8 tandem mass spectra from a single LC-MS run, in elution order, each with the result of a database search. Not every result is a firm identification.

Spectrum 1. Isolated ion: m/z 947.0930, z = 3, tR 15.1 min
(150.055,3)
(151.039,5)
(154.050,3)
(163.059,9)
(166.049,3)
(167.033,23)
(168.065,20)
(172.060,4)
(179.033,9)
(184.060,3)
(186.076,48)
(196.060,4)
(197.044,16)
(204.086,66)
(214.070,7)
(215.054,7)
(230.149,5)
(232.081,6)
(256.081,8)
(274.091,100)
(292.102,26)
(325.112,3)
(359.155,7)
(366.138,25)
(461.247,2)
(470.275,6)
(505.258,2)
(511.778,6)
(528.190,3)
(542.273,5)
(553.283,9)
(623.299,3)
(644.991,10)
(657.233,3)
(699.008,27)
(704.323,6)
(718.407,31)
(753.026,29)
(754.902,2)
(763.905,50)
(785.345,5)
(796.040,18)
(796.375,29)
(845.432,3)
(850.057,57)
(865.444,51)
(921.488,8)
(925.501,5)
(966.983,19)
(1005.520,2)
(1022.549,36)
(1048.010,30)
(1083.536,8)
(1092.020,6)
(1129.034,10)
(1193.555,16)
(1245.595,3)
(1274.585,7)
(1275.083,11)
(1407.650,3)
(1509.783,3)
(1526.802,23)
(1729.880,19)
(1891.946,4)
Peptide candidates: no confident match
Precursor neutral mass: 2838.257 Da

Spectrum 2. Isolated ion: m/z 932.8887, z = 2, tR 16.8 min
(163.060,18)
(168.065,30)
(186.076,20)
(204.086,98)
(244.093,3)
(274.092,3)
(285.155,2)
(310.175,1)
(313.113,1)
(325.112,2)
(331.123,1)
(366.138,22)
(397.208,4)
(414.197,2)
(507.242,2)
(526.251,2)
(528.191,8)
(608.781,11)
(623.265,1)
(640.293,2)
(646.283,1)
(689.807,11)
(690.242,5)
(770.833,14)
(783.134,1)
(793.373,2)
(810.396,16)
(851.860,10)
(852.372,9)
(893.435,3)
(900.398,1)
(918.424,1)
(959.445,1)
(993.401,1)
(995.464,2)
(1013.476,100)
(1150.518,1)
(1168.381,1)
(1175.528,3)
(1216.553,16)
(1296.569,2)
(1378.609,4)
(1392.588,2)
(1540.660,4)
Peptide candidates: {"GIN(+1054.37)ESYK": "good"}
Theoretical neutral mass: 1863.7620 Da
Matched intensity: 87%
Backbone bonds with an ion: 4 of 6
Precursor neutral mass: 1863.763 Da
Peaks accounted for: 310.175 = y2; 397.208 = y3; 526.251 = y4; 640.293 = y5; 285.155 = b3; 414.197 = b4; 623.265 = y5-NH3; 646.283 = b6-H2O; 168.065 = oxonium HexNAc-2H2O; 186.076 = oxonium HexNAc-H2O; 204.086 = oxonium HexNAc; 366.138 = oxonium HexHexNAc; 507.242 = Y1^2+; 528.191 = oxonium Hex2HexNAc; 608.781 = Y2^2+; 689.807 = Y3^2+; 770.833 = Y4^2+; 810.396 = Y0; 851.860 = Y5^2+; 1013.476 = Y1; 1216.553 = Y2; 1378.609 = Y3; 1540.660 = Y4; 244.093 = int(NE); 313.113 = int(NES-H2O); 331.123 = int(NES)

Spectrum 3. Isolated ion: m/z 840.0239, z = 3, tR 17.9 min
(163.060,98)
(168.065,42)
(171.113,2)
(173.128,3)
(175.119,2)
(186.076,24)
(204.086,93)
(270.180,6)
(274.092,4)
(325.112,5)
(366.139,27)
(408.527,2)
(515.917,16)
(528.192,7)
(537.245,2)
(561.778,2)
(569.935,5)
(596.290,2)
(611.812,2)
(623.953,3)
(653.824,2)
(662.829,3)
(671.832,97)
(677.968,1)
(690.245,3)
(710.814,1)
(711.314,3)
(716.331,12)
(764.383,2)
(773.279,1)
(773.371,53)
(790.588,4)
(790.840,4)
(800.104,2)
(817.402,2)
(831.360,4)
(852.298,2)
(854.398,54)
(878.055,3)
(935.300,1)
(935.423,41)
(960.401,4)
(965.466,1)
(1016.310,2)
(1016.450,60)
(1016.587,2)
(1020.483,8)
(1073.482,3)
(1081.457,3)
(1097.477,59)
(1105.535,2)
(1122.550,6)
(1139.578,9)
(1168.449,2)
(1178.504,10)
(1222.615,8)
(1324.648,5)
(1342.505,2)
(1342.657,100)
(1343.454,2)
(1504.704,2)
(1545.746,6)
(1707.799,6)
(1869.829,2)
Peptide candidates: {"LGVIEDHSNR, glycosylated (about 1378 Da of glycan, composition uncertain)": "good"}
Precursor neutral mass: 2517.050 Da
Peaks accounted for: 175.119 = y1; 171.113 = b2; 270.180 = b3; 965.466 = b9; 168.065 = oxonium HexNAc-2H2O; 186.076 = oxonium HexNAc-H2O; 204.086 = oxonium HexNAc; 366.139 = oxonium HexHexNAc; 515.917 = Y2^3+; 528.192 = oxonium Hex2HexNAc; 569.935 = Y3^3+; 623.953 = Y4^3+; 671.832 = Y1^2+; 677.968 = Y5^3+; 773.371 = Y2^2+; 854.398 = Y3^2+; 935.423 = Y4^2+; 1016.450 = Y5^2+; 1139.578 = Y0; 1342.657 = Y1; 1545.746 = Y2; 1707.799 = Y3; 1869.829 = Y4

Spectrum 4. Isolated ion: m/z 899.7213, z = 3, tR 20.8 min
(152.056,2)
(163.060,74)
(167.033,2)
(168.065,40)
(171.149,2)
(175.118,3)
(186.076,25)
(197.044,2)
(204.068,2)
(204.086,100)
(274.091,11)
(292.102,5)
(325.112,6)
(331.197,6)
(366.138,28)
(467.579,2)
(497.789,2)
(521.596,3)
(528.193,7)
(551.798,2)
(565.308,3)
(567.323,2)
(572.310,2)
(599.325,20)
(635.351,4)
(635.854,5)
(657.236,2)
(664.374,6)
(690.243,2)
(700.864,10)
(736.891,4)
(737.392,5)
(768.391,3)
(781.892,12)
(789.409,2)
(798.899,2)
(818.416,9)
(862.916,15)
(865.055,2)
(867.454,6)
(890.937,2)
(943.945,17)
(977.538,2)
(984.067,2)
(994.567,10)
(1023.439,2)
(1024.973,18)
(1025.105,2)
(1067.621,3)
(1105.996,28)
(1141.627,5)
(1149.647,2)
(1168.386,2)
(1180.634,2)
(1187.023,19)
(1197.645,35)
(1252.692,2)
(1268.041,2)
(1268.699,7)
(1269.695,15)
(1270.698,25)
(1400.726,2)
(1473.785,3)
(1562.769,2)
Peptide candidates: {"NVTLHVPSK plus an N-glycan near 1703 Da; its composition is open": "good"}
Precursor neutral mass: 2696.142 Da
Peaks accounted for: 331.197 = y3; 567.323 = y5; 565.308 = b5; 664.374 = b6; 168.065 = oxonium HexNAc-2H2O; 186.076 = oxonium HexNAc-H2O; 204.086 = oxonium HexNAc; 366.138 = oxonium HexHexNAc; 467.579 = Y2^3+; 497.789 = Y0^2+; 521.596 = Y3^3+; 528.193 = oxonium Hex2HexNAc; 599.325 = Y1^2+; 700.864 = Y2^2+; 781.892 = Y3^2+; 862.916 = Y4^2+; 943.945 = Y5^2+; 994.567 = Y0; 1197.645 = Y1; 1400.726 = Y2; 1562.769 = Y3

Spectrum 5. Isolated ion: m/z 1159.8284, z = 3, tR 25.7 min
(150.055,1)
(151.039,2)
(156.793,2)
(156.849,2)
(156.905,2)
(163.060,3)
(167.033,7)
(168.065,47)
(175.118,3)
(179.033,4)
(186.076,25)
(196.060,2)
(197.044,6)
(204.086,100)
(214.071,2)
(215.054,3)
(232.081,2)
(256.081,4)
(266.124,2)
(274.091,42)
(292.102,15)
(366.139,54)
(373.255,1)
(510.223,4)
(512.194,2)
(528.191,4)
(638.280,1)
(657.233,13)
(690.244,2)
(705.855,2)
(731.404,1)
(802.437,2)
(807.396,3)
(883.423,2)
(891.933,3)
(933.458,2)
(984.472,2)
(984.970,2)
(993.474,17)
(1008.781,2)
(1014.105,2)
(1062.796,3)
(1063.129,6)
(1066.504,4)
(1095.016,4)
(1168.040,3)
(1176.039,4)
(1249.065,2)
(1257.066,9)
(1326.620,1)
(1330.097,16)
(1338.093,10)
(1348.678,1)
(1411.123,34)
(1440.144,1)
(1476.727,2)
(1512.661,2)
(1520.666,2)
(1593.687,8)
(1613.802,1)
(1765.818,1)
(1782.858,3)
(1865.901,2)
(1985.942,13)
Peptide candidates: {"WWHQQTN(+1694.60)ATQEVVR": "good"}
Theoretical neutral mass: 3476.4625 Da
Matched intensity: 73%
Backbone bonds with an ion: 7 of 13
Precursor neutral mass: 3476.463 Da
Peaks accounted for: 175.118 = y1; 373.255 = y3; 731.404 = y6; 802.437 = y7; 705.855 = y12^2+; 510.223 = b3; 638.280 = b4; 168.065 = oxonium HexNAc-2H2O; 186.076 = oxonium HexNAc-H2O; 204.086 = oxonium HexNAc; 274.091 = oxonium NeuAc-H2O; 292.102 = oxonium NeuAc; 366.139 = oxonium HexHexNAc; 512.194 = oxonium HexHexNAcFuc; 528.191 = oxonium Hex2HexNAc; 657.233 = oxonium HexHexNAcNeuAc; 891.933 = Y0^2+; 993.474 = Y1^2+; 1066.504 = Y1+Fuc^2+; 1095.016 = Y2^2+; 1168.040 = Y2+Fuc^2+; 1176.039 = Y3^2+; 1257.066 = Y4^2+; 1338.093 = Y5^2+; 1782.858 = Y0; 1985.942 = Y1; 266.124 = int(HQ)

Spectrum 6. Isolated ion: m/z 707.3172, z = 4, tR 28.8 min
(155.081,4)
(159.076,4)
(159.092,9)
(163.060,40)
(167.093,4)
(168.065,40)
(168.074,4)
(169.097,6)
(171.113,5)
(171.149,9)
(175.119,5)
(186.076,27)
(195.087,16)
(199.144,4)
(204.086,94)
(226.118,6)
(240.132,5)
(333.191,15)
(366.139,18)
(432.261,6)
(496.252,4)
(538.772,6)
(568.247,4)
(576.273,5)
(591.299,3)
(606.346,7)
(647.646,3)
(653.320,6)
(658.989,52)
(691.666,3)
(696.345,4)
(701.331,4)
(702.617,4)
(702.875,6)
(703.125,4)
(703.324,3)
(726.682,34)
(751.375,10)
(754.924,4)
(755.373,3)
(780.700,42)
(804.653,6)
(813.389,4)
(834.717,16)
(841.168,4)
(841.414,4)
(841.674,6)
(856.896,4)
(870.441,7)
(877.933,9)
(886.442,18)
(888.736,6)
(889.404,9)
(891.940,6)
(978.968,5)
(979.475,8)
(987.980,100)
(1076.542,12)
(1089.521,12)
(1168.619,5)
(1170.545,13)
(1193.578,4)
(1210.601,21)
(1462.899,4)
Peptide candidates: {"GHTN(+1054.37)GTKPLDGFDVWK": "good"}
Theoretical neutral mass: 2825.2390 Da
Matched intensity: 71%
Backbone bonds with an ion: 8 of 15
Precursor neutral mass: 2825.240 Da
Peaks accounted for: 333.191 = y2; 432.261 = y3; 751.375 = y6; 979.475 = y8; 1076.542 = y9; 538.772 = y9^2+; 195.087 = b2; 568.247 = b6; 696.345 = b7; 813.389 = b15^2+; 167.093 = a2; 168.065 = oxonium HexNAc-2H2O; 186.076 = oxonium HexNAc-H2O; 204.086 = oxonium HexNAc; 366.139 = oxonium HexHexNAc; 591.299 = Y0^3+; 658.989 = Y1^3+; 726.682 = Y2^3+; 780.700 = Y3^3+; 834.717 = Y4^3+; 886.442 = Y0^2+; 888.736 = Y5^3+; 987.980 = Y1^2+; 1089.521 = Y2^2+; 1170.545 = Y3^2+; 159.076 = int(GT); 159.092 = immonium W

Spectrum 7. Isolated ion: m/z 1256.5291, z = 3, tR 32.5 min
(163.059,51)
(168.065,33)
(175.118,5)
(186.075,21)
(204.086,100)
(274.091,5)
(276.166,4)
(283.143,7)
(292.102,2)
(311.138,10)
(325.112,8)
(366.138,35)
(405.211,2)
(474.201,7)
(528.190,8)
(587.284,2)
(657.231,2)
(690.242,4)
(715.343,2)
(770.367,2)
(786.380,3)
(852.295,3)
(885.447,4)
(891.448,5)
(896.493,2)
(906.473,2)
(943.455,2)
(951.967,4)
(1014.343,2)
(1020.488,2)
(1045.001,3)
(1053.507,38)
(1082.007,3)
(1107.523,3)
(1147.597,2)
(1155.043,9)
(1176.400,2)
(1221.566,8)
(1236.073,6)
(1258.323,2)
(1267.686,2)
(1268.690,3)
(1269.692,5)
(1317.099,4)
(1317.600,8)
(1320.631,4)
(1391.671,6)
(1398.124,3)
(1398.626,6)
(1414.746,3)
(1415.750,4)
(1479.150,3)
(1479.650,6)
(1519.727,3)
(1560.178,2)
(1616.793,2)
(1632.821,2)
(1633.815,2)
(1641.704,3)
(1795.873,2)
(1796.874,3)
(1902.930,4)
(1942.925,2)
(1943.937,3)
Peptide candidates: {"YFYLQAVNSEGQNLTR, glycosylated (about 1865 Da of glycan, composition uncertain)": "good"}
Precursor neutral mass: 3766.565 Da
Peaks accounted for: 175.118 = y1; 276.166 = y2; 311.138 = b2; 474.201 = b3; 587.284 = b4; 715.343 = b5; 786.380 = b6; 885.447 = b7; 283.143 = a2; 168.065 = oxonium HexNAc-2H2O; 186.075 = oxonium HexNAc-H2O; 204.086 = oxonium HexNAc; 366.138 = oxonium HexHexNAc; 528.190 = oxonium Hex2HexNAc; 770.367 = Y2^3+; 951.967 = Y0^2+; 1053.507 = Y1^2+; 1155.043 = Y2^2+; 1236.073 = Y3^2+; 1317.099 = Y4^2+; 1398.124 = Y5^2+; 1902.930 = Y0; 405.211 = int(YLQ); 1317.600 = Y4^2+ 13C; 1398.626 = Y5^2+ 13C

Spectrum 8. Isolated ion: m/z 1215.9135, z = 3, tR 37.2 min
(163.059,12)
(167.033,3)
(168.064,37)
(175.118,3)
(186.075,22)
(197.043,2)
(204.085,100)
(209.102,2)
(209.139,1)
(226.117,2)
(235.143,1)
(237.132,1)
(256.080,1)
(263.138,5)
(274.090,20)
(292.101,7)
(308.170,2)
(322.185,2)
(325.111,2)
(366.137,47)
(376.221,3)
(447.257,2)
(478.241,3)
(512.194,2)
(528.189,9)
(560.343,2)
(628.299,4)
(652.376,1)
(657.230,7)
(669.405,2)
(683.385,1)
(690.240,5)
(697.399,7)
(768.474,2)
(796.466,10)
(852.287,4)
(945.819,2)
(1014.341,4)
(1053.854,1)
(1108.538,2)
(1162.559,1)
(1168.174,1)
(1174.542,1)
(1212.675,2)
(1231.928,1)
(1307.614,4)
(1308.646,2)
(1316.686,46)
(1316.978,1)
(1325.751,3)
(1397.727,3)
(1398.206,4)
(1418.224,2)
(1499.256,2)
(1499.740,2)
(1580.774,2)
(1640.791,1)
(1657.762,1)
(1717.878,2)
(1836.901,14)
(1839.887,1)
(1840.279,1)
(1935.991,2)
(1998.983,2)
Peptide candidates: {"VYIIAHVPVGYLPSSQNITAMR with an N-glycan of about 1216 Da, composition not settled": "good"}
Precursor neutral mass: 3644.719 Da
Peaks accounted for: 175.118 = y1; 478.241 = y4; 263.138 = b2; 376.221 = b3; 560.343 = b5; 697.399 = b6; 796.466 = b7; 1212.675 = b11; 1325.751 = b12; 235.143 = a2; 669.405 = a6; 768.474 = a7; 168.064 = oxonium HexNAc-2H2O; 186.075 = oxonium HexNAc-H2O; 204.085 = oxonium HexNAc; 366.137 = oxonium HexHexNAc; 528.189 = oxonium Hex2HexNAc; 945.819 = Y2^3+; 1053.854 = Y4^3+; 1316.686 = Y1^2+; 1418.224 = Y2^2+; 1499.256 = Y3^2+; 209.102 = int(AH); 209.139 = int(HV-CO); 237.132 = int(HV); 308.170 = int(AHV); 322.185 = int(IAH)

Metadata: enzyme=trypsin. Peptide fragmentation: HCD.